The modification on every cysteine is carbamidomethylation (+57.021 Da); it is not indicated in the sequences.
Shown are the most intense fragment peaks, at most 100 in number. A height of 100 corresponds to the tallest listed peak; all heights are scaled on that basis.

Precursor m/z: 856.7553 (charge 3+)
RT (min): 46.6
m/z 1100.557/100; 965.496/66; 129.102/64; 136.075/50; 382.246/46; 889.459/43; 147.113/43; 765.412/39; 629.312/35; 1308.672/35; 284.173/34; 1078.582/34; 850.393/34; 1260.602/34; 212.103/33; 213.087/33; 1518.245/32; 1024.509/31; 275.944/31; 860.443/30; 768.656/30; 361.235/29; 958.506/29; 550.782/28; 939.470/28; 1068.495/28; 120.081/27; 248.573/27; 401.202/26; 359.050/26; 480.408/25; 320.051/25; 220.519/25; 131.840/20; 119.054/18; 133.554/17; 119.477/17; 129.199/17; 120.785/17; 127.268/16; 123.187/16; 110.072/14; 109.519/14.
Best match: not identified
Neutral mass: 2567.244 Da

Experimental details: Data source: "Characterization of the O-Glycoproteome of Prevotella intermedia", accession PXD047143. Sample source (organism): Prevotella intermedia ATCC 25611 = DSM 20706. Sample conditions: strain: ATCC 25611. The digestion used trypsin. Measurements were performed with Orbitrap Fusion Lumos as the instrument.